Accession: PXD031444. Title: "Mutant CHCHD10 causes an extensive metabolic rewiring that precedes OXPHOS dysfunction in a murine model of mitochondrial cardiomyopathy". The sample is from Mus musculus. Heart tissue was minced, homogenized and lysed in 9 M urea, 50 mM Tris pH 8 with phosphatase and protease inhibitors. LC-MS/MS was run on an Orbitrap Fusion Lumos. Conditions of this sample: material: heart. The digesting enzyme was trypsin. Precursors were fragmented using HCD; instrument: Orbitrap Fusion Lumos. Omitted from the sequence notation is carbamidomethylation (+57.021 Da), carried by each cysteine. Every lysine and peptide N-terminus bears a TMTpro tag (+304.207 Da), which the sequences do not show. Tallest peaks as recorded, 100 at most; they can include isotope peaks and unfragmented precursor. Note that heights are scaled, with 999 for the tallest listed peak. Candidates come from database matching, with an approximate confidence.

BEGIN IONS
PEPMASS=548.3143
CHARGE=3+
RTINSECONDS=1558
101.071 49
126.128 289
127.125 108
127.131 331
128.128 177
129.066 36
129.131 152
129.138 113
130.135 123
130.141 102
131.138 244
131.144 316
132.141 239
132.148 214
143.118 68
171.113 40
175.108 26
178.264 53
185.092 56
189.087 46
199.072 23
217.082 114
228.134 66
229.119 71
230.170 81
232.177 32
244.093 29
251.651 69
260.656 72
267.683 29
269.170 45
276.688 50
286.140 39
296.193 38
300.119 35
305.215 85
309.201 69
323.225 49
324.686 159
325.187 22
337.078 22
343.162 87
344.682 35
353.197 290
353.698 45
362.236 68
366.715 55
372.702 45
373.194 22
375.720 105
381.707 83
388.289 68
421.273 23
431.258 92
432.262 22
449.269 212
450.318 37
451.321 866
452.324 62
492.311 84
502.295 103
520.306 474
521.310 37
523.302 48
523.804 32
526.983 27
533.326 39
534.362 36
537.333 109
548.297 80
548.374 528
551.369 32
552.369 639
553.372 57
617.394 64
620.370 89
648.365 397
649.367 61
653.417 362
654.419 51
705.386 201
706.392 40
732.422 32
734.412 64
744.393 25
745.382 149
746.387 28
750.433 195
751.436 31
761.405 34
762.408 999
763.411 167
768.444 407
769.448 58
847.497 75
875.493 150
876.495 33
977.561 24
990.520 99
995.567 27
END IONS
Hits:
#1 GSAQGGLDTTK - very strong
Elemental formula: C57[13C]14H121N15[15N]4O24
Calculated mass: 1641.9183 Da
Matched intensity: 79%
Backbone bonds with an ion: 10 of 10
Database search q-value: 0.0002
Stretches of unproven order: none
Identified fragments:
- Imm-Q, 101.071
- reporter, 126.128
- reporter, 127.125
- reporter, 127.131
- reporter, 128.128
- reporter, 129.131
- reporter, 129.138
- reporter, 130.135
- reporter, 130.141
- reporter, 131.138
- reporter, 131.144
- reporter, 132.141
- reporter, 132.148
- int. GL-CO, 143.118
- int. GL, 171.113
- int. DT-CO, 189.087
- int. DT-H2O, 199.072
- int. DT, 217.082
- int. GGL, 228.134
- int. LD, 229.119
- y2-H2O 2+, 267.683
- y2 2+, 276.688
- int. GLD, 286.140
- cleaved tag, 305.215
- int. GGLD, 343.162
- b1, 362.236
- y4-H2O 2+, 375.720
- a2, 421.273
- b2-H2O, 431.258
- b2-H2O M+1, 432.262
- b2, 449.269
- y1, 451.321
- y1 M+1, 452.324
- a3, 492.311
- b3-H2O, 502.295
- b3, 520.306
- b3 M+1, 521.310
- y2-H2O, 534.362
- y2, 552.369
- y2 M+1, 553.372
- a4, 620.370
- b4, 648.365
- b4 M+1, 649.367
- y3, 653.417
- y3 M+1, 654.419
- b5, 705.386
- b5 M+1, 706.392
- a6, 734.412
- b6-H2O, 744.393
- b6-NH3, 745.382
- b6-NH3 M+1, 746.387
- y4-H2O, 750.433
- y4-H2O M+1, 751.436
- b6, 762.408
- b6 M+1, 763.411
- y4, 768.444
- y4 M+1, 769.448
- a7, 847.497
- b7, 875.493
- b7 M+1, 876.495
- y7-H2O, 977.561
- b8, 990.520
- y7, 995.567